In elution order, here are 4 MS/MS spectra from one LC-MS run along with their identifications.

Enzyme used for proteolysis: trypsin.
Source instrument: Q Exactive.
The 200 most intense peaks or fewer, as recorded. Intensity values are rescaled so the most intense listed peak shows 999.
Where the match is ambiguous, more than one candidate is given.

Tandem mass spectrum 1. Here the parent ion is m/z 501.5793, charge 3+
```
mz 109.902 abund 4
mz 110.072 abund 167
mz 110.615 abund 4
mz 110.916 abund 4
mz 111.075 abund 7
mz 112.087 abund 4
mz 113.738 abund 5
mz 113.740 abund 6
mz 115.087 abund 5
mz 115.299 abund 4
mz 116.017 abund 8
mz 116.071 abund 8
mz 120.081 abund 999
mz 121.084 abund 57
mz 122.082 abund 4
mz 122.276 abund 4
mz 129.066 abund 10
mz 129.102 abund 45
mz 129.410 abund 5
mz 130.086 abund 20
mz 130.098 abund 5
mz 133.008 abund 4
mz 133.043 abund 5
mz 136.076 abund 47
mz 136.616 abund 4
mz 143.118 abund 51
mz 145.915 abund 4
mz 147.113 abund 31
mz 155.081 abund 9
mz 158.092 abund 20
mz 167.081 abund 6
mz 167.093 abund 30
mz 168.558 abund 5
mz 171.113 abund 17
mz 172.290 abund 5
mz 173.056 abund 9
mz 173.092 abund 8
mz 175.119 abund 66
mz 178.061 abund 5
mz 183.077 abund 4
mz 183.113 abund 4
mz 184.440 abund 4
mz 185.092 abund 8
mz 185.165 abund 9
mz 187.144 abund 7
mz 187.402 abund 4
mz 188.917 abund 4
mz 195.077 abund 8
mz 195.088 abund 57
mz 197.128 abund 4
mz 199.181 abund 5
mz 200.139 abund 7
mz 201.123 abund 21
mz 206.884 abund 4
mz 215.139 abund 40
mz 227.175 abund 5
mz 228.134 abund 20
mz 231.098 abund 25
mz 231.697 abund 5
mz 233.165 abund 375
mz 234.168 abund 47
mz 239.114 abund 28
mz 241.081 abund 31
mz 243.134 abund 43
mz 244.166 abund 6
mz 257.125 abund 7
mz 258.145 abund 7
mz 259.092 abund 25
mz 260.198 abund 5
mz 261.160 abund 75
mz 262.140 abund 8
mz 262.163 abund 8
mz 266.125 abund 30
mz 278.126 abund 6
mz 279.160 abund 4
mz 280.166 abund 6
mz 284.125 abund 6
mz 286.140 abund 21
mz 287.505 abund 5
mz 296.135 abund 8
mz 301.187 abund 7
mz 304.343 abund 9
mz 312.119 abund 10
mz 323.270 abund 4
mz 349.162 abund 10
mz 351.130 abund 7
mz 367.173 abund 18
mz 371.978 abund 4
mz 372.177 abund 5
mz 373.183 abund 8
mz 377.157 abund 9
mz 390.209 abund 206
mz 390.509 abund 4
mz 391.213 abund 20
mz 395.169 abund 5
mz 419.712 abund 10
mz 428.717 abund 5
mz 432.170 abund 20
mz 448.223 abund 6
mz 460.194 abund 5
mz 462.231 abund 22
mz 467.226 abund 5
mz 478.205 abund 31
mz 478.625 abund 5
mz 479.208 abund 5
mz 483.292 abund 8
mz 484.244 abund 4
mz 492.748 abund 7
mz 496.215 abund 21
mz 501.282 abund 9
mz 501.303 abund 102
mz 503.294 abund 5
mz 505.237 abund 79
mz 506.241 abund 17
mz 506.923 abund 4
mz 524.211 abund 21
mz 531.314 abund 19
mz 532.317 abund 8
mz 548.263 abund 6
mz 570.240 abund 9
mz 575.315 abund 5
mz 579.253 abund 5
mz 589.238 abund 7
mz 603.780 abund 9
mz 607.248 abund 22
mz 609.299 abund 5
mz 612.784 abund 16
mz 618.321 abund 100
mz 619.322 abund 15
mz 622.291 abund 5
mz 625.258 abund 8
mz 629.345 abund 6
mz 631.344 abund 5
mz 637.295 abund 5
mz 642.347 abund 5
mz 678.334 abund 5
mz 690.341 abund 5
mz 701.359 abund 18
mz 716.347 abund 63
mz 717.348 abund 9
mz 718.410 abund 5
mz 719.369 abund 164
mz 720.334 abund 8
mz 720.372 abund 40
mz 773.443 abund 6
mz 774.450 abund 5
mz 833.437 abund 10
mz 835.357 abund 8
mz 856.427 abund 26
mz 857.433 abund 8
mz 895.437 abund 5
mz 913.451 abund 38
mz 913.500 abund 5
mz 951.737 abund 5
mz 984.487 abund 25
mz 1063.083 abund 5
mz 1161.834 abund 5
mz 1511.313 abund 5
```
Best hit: FLEEAGHTIDGGTR, 0.99
Mass error: -0.0 ppm
Residues whose order the peaks leave open: D10-T13
What each peak is: y1 175.119, y5 505.237, y6 618.321, y7 719.369, y8 856.427, y8^2+ 428.717, y9 913.451, y10 984.487, y10^2+ 492.748, y13^2+ 678.334, b2 261.160, y1-NH3 158.092, y4-NH3 373.183, y7-H2O 701.359, y8-H2O^2+ 419.712, y9-H2O 895.437, y9-H2O^2+ 448.223, y12-H2O^2+ 612.784, b10-H2O^2+ 548.263, a2 233.165, internal AG 129.066, internal GH-CO 167.093, internal DG 173.056, internal TI-CO 187.144, internal GH 195.088, internal TI-H2O 197.128, internal TI 215.139, internal EE-CO 231.098, internal HT 239.114, internal EE-H2O 241.081, internal LE 243.134, internal EE 259.092, internal AGH 266.125, internal GHT-H2O 278.126, internal IDG 286.140, internal GHT 296.135, internal AGHT 367.173, internal LEE 372.177, internal EAGH 395.169, internal HTID 467.226, H immonium 110.072, R-NH3 immonium 112.087, F immonium 120.081, H immonium isotope 111.075, F immonium isotope 121.084, a2 isotope 234.168, b2 isotope 262.163, y5 isotope 506.241, y6 isotope 619.322, y7 isotope 720.372, y8 isotope 857.433
Another precursor seems to contribute: HFM[+15.9949]PSAQDLTADR (3+), giving b3 432.170, y4 462.231, y5 575.315, y6 690.341

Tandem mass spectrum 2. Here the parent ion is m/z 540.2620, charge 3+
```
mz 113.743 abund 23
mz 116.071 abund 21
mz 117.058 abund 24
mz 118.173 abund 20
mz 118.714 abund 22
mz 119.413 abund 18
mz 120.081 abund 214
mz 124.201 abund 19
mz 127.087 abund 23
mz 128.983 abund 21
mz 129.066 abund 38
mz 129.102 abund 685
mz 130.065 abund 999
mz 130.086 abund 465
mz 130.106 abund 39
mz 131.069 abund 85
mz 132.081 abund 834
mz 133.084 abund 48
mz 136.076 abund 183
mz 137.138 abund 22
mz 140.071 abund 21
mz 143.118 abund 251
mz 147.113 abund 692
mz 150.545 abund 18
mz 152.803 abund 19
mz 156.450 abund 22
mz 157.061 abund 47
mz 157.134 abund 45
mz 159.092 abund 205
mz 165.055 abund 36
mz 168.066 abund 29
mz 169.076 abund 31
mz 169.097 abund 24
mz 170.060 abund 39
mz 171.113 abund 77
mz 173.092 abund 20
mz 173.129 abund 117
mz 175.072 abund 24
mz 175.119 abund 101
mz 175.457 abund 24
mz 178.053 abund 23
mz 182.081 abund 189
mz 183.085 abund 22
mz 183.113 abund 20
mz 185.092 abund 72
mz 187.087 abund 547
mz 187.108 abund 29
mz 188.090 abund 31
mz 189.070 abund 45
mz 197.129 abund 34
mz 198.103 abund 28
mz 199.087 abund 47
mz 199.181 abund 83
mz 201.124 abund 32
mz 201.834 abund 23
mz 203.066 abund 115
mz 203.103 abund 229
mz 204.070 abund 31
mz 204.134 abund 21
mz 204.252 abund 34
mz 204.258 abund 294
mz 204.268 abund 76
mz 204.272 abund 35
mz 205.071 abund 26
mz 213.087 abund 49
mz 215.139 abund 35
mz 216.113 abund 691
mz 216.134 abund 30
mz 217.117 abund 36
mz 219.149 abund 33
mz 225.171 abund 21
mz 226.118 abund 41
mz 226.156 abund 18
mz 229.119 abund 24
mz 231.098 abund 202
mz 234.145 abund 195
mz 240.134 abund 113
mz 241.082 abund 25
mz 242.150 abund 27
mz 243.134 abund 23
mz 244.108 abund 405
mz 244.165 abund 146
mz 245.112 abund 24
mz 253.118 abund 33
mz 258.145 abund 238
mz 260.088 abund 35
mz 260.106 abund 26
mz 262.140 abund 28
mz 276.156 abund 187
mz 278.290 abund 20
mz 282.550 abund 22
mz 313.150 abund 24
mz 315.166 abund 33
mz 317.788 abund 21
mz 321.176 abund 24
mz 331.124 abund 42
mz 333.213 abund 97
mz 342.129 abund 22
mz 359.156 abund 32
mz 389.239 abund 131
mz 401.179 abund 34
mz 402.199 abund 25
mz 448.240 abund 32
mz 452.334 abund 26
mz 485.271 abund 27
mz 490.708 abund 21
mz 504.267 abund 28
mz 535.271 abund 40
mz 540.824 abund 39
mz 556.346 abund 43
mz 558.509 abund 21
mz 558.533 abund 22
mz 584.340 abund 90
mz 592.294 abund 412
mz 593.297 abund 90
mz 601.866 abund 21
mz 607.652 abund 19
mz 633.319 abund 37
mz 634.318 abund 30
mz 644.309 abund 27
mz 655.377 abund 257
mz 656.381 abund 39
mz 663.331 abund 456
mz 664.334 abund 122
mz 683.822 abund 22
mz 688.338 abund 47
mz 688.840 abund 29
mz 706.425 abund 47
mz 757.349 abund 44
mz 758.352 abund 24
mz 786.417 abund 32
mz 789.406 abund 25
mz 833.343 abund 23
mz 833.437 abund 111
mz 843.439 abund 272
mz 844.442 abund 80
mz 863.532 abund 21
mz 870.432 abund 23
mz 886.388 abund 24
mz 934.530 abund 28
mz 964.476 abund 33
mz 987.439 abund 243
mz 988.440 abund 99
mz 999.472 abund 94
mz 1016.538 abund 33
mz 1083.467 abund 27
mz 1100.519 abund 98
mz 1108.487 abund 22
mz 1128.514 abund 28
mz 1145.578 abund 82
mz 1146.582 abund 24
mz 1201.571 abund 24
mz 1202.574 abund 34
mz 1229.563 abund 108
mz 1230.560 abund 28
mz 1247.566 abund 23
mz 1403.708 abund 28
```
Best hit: GWTEEQVREDIEK, 0.99
Mass error: +0.4 ppm
Residues whose order the peaks leave open: G1-W2, T3-E4, Q6-V7, R8-E9
What each peak is: y1 147.113, y2 276.156, y3 389.239, y4 504.267, y6 789.406, y8 1016.538, y9 1145.578, y11^2+ 688.338, b2 244.108, y1-H2O 129.102, y1-NH3 130.086, y2-H2O 258.145, a2 216.113, internal RED 401.179, W immonium 159.092, y1-H2O isotope 130.106, a2 isotope 217.117, b2 isotope 245.112, y11^2+ isotope 688.840, y9 isotope 1146.582
Another precursor seems to contribute: KADIGVAMGIAGSDVSK (3+), giving y2 234.145, b3 315.166, y3 333.213, y4 448.240, b5 485.271, y5 535.271, b6 584.340, y6 592.294, b7 655.377, y7 663.331, b8 786.417, y9 833.437, b9 843.439, y10 964.476

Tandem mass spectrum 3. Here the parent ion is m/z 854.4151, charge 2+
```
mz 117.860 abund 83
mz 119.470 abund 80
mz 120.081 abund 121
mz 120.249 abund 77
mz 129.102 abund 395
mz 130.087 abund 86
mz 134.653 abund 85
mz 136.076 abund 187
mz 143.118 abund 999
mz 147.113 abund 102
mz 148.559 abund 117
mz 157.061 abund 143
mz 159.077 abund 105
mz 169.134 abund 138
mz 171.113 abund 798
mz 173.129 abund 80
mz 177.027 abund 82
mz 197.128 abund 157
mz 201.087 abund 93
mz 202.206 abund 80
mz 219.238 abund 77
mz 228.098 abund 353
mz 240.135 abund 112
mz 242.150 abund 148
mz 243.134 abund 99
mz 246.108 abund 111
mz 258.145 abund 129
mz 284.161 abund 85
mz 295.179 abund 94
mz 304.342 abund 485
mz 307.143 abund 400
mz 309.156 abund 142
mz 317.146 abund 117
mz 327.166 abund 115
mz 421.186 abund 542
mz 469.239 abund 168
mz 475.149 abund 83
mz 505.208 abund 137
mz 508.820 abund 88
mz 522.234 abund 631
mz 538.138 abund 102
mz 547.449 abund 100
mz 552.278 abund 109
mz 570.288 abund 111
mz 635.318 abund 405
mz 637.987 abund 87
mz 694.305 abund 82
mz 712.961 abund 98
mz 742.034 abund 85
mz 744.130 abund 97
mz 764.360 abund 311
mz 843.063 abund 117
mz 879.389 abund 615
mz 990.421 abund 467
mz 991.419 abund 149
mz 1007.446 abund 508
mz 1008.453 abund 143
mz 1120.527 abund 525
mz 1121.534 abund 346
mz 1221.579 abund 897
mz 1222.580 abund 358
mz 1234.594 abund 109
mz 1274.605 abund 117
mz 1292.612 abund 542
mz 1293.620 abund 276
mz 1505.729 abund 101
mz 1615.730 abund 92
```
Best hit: GLSSAATLQDELTNC[+57.0215]K, 0.99
Mass error: +0.7 ppm
Residues whose order the peaks leave open: G1-L2, S4-A5
What each peak is: y1 147.113, y2 307.143, y3 421.186, y4 522.234, y5 635.318, y6 764.360, y7 879.389, y8 1007.446, y9 1120.527, y10 1221.579, y11 1292.612, b2 171.113, b3 258.145, y1-H2O 129.102, y1-NH3 130.087, y4-NH3 505.208, y8-NH3 990.421, y11-H2O 1274.605, b3-H2O 240.135, b4-H2O 327.166, b6-H2O 469.239, b7-H2O 570.288, a2 143.118, internal SA 159.077, internal SSA-H2O 228.098, internal LQ 242.150, internal EL 243.134, internal SSA 246.108, internal SSAA 317.146, y8-NH3 isotope 991.419, y8 isotope 1008.453, y9 isotope 1121.534, y10 isotope 1222.580, y11 isotope 1293.620

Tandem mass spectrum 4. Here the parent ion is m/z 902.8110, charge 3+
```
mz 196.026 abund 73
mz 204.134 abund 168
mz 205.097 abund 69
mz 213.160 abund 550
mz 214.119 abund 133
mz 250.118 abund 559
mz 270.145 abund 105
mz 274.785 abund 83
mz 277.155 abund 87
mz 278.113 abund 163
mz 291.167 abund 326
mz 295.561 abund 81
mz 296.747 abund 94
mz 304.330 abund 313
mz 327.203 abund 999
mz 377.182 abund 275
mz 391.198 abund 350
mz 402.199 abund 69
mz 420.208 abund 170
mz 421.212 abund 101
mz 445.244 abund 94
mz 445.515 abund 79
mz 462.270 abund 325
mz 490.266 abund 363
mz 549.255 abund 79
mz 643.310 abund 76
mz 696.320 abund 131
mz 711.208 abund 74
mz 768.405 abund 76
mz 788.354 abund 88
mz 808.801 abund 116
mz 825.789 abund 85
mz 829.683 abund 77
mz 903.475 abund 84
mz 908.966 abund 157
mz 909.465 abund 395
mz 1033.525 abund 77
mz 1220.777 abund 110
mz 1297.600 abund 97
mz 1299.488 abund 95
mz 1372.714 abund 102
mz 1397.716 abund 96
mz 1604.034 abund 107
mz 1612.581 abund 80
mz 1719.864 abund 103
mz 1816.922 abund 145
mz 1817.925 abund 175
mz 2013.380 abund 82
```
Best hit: IVNYLSSLPPNERPFGLIFEESGK, 0.90
Mass error: +1.7 ppm
Residues whose order the peaks leave open: I1-V2, L5-L8, P10-I18, G23-K24
What each peak is: y2 204.134, y3 291.167, y4 420.208, y5 549.255, y6 696.320, y15 1719.864, y16 1816.922, y16^2+ 908.966, b2 213.160, b3 327.203, b4 490.266, y4-H2O 402.199, a4 462.270, internal FG 205.097, internal VN 214.119, internal NY-CO 250.118, internal YL 277.155, internal NY 278.113, internal VNY 377.182, internal NYL 391.198, y4 isotope 421.212, y16 isotope 1817.925